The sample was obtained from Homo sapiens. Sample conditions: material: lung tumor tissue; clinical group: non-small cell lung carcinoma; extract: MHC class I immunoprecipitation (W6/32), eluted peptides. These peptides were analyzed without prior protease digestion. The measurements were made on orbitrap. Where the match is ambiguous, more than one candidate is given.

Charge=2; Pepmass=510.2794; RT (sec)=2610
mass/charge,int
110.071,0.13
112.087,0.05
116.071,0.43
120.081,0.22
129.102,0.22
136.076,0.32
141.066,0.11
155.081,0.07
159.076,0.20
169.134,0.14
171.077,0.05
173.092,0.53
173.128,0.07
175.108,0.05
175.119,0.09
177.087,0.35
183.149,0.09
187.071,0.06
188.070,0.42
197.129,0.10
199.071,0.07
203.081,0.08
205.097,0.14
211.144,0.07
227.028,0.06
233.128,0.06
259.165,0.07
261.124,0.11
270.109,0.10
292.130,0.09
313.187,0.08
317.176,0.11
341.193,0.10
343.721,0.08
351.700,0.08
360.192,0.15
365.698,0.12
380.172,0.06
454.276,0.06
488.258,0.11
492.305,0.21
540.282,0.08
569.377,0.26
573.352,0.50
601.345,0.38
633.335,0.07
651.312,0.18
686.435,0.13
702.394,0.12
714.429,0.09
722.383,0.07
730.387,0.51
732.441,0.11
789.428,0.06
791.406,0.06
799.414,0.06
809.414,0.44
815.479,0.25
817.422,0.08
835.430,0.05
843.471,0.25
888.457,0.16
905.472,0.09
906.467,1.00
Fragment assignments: {"906.467": "y8", "730.387": "PSRFIE internal", "573.352": "a5", "809.414": "y7", "601.345": "b5", "177.087": "y2", "843.471": "b7", "815.479": "a7", "120.081": "imm F", "159.076": "y2-H2O", "888.457": "y8-H2O", "686.435": "a6", "488.258": "PSRF internal", "341.193": "PSR internal", "183.149": "a2", "714.429": "b6", "722.383": "y6", "211.144": "b2", "791.406": "y7-H2O", "454.276": "b4", "112.087": "imm R-NH3"}
Peptide call: LPSRFIESA
How sure: firm, 99%
Other contenders: n/a
Chemical formula: C46H74N12O14
Monoisotopic mass: 1018.5447 Da
Share of listed intensity explained: 47%
Bond coverage: 7 of 8
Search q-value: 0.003
Protein: A-kinase anchor protein 1, mitochondrial (AKAP1, Q92667)
Protein positions: 267-275
Measured neutral mass: 1018.544 Da